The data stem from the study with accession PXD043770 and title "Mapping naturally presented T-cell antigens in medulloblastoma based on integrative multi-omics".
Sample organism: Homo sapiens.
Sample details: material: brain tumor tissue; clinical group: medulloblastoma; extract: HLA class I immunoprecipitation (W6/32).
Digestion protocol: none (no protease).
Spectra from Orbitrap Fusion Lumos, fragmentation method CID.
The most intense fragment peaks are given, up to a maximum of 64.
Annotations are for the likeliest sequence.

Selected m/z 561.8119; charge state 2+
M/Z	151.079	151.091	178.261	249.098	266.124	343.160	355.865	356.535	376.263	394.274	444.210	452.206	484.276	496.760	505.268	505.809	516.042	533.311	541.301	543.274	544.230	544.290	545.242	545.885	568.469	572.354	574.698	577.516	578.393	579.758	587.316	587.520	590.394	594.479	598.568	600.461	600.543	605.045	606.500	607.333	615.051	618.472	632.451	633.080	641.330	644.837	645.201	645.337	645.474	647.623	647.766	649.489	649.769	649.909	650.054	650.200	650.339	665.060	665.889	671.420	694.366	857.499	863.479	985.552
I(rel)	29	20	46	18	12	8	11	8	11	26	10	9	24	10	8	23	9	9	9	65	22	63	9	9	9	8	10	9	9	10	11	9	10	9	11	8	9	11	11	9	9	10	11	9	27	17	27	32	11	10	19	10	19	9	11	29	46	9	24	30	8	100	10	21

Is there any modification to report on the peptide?
The answer is no.

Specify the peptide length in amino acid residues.
Residue count: 9.

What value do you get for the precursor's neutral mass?
The value is 1121.609 Da, the product of (m/z − 1.00728) and 2.

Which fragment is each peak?
572.354,y5
671.420,y6
857.499,y7
985.552,y8
266.124,b2
452.206,b3
249.098,b2-NH3

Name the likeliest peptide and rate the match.
HQWVNGIRI - firm

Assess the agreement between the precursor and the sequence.
The m/z should be 561.8120 in theory, so the error is -0.1 ppm.